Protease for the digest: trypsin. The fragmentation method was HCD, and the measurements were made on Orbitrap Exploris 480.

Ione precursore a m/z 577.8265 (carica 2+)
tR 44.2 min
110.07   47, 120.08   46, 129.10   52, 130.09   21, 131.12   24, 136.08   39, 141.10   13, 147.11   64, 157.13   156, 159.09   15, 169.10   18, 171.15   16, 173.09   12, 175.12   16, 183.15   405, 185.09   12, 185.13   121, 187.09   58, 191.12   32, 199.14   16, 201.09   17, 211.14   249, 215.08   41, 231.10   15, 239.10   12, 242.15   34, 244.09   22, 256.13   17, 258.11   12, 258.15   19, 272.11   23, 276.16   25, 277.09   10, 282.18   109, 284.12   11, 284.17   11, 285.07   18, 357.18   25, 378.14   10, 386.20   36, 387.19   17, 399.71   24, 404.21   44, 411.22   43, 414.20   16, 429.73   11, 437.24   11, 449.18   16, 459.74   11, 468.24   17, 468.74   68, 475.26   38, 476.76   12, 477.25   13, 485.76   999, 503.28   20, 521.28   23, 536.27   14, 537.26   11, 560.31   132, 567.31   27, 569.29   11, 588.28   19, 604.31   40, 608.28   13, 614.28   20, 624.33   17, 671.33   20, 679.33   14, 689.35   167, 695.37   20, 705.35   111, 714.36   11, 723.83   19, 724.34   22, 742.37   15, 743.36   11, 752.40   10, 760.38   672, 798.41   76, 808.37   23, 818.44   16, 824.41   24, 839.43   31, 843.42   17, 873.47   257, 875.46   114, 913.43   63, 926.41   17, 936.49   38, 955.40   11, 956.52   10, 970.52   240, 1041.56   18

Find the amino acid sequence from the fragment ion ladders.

The neutral mass is 1153.638 Da for the 2+ precursor at m/z 577.8265.

y series, C-terminal end first, starting from the mass of water plus a proton (19.018):
y1 147.11: +128.09 = K
y2 276.16: +129.05 = E
y3 404.21: +128.05 = Q
y4 503.28: +99.07 = V
y5 560.31: +57.03 = G
y6 689.35: +129.04 = E
y7 760.38: +71.03 = A
y8 873.47: +113.09 = L/I
y9 970.52: +97.05 = P
y10 1041.56: +71.04 = A
The whole peptide (MH+) lies 113.09 above the last y ion, matching L/I

The b-ion series, read from the N-terminus, with a start of 1.007 (one proton):
b2 185.13: +184.12 = perhaps A + L/I (order unknown)
b3 282.18: +97.05 = P

The sequence assigned to this spectrum is LAPLAEGVQEK, and its computed mass is 1153.634 Da. The ladders do not distinguish L from I.

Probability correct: 99%
Fragment ions: 485.76 (y9 2+); 760.38 (y7); 183.15 (int. PL-CO); 873.47 (y8); 211.14 (int. PL); 970.52 (y9); 689.35 (y6); 157.13 (a2); 560.31 (y5); 185.13 (b2); 282.18 (b3); 147.11 (y1); 129.10 (y1-H2O); 404.21 (y3); 411.22 (int. PLAE); 386.20 (y3-H2O); 567.31 (int. PLAEGV); 276.16 (y2); 130.09 (y1-NH3); 671.33 (y6-H2O); 503.28 (y4); 258.15 (y2-H2O); 1041.56 (y10); 169.10 (int. AP); 201.09 (int. AE); 468.24 (int. PLAEG); 414.20 (int. EGVQ); 742.37 (y7-H2O); 477.25 (y9-NH3 2+); 141.10 (int. AP-CO); 476.76 (y9-H2O 2+); 258.11 (int. QE); 173.09 (int. AE-CO); 743.36 (y7-NH3); 437.24 (y8 2+)